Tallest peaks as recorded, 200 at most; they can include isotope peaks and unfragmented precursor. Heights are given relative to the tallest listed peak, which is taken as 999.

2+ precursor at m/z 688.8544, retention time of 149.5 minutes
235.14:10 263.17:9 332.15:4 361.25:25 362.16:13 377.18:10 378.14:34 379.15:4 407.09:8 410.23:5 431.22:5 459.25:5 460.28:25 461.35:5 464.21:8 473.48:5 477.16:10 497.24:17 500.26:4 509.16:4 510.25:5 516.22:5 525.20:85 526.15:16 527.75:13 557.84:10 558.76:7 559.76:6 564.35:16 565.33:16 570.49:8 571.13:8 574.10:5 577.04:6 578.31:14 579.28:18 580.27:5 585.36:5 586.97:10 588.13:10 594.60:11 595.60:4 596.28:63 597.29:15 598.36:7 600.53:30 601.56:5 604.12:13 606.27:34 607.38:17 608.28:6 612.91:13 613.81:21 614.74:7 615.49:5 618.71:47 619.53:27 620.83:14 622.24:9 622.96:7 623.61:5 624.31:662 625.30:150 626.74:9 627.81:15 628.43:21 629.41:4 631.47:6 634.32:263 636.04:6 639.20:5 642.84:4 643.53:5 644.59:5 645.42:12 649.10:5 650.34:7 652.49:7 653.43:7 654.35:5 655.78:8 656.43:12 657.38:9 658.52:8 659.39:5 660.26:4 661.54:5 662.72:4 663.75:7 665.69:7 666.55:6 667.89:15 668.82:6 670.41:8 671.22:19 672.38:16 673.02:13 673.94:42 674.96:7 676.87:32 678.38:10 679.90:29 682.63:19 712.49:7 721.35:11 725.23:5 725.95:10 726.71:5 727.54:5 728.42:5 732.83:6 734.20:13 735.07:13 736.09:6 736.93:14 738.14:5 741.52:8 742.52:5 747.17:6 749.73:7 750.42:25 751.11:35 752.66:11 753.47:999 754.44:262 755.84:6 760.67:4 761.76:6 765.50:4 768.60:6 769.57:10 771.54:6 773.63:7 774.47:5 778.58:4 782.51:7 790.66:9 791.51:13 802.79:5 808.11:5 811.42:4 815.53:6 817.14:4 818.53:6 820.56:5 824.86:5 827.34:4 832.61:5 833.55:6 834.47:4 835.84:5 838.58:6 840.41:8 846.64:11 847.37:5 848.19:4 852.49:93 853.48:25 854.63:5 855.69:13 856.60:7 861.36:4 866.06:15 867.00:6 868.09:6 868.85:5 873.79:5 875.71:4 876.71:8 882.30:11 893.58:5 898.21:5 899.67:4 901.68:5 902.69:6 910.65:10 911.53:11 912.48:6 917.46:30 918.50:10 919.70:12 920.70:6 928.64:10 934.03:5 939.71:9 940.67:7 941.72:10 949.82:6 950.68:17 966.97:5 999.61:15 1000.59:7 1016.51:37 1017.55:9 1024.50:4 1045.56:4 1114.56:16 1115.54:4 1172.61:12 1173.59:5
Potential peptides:
1. DFDFVPPVVRW | 99%
Elemental formula: C68H93N15O16
Calculated mass: 1375.6925 Da
Precursor mass error: +1.3 ppm
Bonds covered: 5 of 10
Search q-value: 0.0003
Taxon: Homo sapiens
Precursor neutral mass: 1375.694 Da
Order taken from the database: D1-D3, P6-V8, R10-W11
Peaks accounted for: 361.25 y2 | 378.14 b3 | 379.15 b3 isotope | 460.28 y3 | 461.35 y3 isotope | 525.20 b4 | 526.15 b4 isotope | 596.28 a5 | 606.27 b5-H2O | 607.38 b5-H2O isotope | 624.31 b5 | 625.30 b5 isotope | 679.90 parent-H2O 2+ | 753.47 y6 | 754.44 y6 isotope | 852.49 y7 | 853.48 y7 isotope | 917.46 b8 | 918.50 b8 isotope | 1016.51 b9 | 1017.55 b9 isotope

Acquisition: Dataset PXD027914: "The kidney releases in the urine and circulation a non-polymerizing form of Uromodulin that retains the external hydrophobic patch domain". The material is from Homo sapiens. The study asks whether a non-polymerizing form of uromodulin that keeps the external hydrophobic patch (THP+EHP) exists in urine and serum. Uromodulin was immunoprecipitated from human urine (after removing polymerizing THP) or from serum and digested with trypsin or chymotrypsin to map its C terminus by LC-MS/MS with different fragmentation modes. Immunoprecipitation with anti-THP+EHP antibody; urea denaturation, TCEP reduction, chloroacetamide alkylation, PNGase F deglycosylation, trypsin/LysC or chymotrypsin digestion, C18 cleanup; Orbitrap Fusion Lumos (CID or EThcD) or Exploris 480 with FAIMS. The sample: method: Orbitrap Fusion Lumos, chymotrypsin digest, CID. Proteins were proteolysed with chymotrypsin. Spectra were acquired by CID fragmentation. MS2 resolution: low (0.5 m/z tolerance).